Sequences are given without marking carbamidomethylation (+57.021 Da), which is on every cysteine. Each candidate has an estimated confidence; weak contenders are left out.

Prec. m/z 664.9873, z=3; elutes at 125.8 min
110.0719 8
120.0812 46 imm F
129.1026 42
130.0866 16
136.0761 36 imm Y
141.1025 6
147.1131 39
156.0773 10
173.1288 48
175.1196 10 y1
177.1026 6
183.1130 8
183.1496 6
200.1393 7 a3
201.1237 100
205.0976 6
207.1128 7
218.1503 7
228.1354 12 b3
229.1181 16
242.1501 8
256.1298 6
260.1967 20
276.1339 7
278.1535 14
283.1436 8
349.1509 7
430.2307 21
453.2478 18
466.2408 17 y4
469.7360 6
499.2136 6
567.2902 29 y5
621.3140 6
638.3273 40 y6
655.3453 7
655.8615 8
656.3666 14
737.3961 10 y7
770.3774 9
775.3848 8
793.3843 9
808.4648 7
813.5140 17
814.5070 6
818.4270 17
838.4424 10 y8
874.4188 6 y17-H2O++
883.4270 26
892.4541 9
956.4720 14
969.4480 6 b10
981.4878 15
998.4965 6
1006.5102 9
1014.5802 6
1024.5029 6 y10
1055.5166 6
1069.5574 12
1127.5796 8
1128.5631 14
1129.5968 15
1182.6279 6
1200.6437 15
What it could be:
  AGVYGFGGPYGETVATGAYR - 0.90
Calculated mass: 1991.9377 Da
Precursor error: +1.2 ppm
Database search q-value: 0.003
Source protein: Family with sequence similarity 120 member C (FAM120C, A0A8V1AA09)
Residues: 866-885
Species: Gallus gallus
Observed mass: 1991.940 Da

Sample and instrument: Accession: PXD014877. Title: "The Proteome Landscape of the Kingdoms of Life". Sample details: organism: Gallus gallus; fraction: high-pH fraction 7. Digested with trypsin. These are HCD spectra acquired on Q Exactive.